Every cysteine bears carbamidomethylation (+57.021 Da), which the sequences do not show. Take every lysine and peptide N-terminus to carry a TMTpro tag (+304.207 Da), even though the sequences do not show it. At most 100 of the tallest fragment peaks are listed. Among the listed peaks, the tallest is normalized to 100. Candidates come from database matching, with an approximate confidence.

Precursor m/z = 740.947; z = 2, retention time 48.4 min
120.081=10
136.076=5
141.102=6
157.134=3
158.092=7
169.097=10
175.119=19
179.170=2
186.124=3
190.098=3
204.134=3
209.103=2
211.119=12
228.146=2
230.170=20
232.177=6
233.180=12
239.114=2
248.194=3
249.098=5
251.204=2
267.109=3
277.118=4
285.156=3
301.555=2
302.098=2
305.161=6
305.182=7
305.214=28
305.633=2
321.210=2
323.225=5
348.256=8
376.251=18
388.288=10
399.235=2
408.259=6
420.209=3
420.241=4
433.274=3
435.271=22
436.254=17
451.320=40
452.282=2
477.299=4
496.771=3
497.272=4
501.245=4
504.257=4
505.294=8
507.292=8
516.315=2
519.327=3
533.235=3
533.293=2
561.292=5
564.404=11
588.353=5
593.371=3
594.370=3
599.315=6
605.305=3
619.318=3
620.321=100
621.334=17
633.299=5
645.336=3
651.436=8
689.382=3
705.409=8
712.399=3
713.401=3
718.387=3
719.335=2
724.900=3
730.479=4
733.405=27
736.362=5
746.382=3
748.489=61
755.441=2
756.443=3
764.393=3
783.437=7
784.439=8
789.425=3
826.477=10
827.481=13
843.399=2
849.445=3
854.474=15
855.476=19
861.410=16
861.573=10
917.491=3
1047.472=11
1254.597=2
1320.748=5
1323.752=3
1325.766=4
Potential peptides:
* AEDIPSLK - almost certain, 99%
Calculated monoisotopic mass: 1479.8794 Da
Bond coverage: 7 of 7
Ion assignments: 451.320 y1, 564.404 y2, 651.436 y3, 748.489 y4, 861.573 y5, 376.251 b1, 505.294 b2, 620.321 b3, 733.405 b4, 917.491 b6, 730.479 y4-18, 348.256 a1, 477.299 a2, 705.409 a4, 305.214 cleaved tag

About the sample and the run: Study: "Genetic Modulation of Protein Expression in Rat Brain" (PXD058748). Sample origin: Rattus norvegicus. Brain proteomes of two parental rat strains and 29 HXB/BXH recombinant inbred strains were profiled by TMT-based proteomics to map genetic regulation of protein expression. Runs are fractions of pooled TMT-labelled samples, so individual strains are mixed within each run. Sample conditions: material: whole brain. For digestion, trypsin was used. Tandem mass spectra were obtained on Orbitrap Fusion by means of HCD fragmentation.